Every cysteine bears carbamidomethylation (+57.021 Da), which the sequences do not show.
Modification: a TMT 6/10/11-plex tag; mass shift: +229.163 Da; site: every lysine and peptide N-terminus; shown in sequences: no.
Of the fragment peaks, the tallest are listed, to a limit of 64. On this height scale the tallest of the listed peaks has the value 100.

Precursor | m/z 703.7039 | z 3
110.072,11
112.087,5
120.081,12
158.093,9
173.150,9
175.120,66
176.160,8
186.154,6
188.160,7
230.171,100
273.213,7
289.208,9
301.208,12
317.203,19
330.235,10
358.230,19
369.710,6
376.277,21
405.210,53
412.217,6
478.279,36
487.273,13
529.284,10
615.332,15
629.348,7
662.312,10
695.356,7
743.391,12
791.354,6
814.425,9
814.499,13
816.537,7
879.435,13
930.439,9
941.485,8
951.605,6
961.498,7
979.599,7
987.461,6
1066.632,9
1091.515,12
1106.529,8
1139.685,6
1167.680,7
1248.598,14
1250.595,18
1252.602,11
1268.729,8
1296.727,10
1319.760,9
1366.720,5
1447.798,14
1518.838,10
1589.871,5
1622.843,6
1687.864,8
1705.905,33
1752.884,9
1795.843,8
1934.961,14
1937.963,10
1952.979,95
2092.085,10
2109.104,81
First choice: QEQQAFKEAADTER (99%)
Precursor error: -0.2 ppm | Explained intensity: 47% | Bonds covered: 12 of 13 | Protein's organism: Homo sapiens | Measured neutral mass: 2108.090 Da | Order taken from the database: T12-E13
Peak labels:
110.072,11 (n/a)
112.087,5 (Imm-R-NH3)
120.081,12 (Imm-F)
158.093,9 (y_1-NH3)
173.150,9 (n/a)
175.120,66 (y_1)
176.160,8 (n/a)
186.154,6 (n/a)
188.160,7 (n/a)
230.171,100 (cleaved tag)
273.213,7 (n/a)
289.208,9 (n/a)
301.208,12 (n/a)
317.203,19 (n/a)
330.235,10 (a_1)
358.230,19 (b_1)
369.710,6 (n/a)
376.277,21 (n/a)
405.210,53 (y_3)
412.217,6 (n/a)
478.279,36 (n/a)
487.273,13 (b_2)
529.284,10 (n/a)
615.332,15 (b_3)
629.348,7 (n/a)
662.312,10 (y_6)
695.356,7 (n/a)
743.391,12 (b_4)
791.354,6 (y_7)
814.425,9 (b_5)
814.499,13 (n/a)
816.537,7 (n/a)
879.435,13 (n/a)
930.439,9 (n/a)
941.485,8 (n/a)
951.605,6 (n/a)
961.498,7 (b_6)
979.599,7 (n/a)
987.461,6 (n/a)
1066.632,9 (n/a)
1091.515,12 (n/a)
1106.529,8 (n/a)
1139.685,6 (n/a)
1167.680,7 (n/a)
1248.598,14 (n/a)
1250.595,18 (n/a)
1252.602,11 (n/a)
1268.729,8 (n/a)
1296.727,10 (n/a)
1319.760,9 (n/a)
1366.720,5 (y_10)
1447.798,14 (b_8)
1518.838,10 (b_9)
1589.871,5 (b_10)
1622.843,6 (y_12)
1687.864,8 (b_11-NH3)
1705.905,33 (n/a)
1752.884,9 (n/a)
1795.843,8 (n/a)
1934.961,14 (n/a)
1937.963,10 (n/a)
1952.979,95 (n/a)
2092.085,10 (n/a)
2109.104,81 (p)

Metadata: The analysed material came from Homo sapiens. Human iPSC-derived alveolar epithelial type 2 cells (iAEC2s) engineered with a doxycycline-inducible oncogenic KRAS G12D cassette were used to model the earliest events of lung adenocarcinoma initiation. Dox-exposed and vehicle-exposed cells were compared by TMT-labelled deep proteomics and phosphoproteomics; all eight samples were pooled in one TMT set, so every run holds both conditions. Sample details: strain: iPSC line with NKX2-1 GFP and SFTPC tdTomato reporters; material: iPSC-derived alveolar epithelial type 2 cells; genotype: doxycycline-inducible KRAS G12D in AAVS1; extract: whole proteome; tmt mix: doxycycline vs vehicle. The digesting enzyme was trypsin. Mass spectrometer: Q Exactive HF-X. Fragment peaks have been charge-reduced to 1+ wherever their charge could be determined.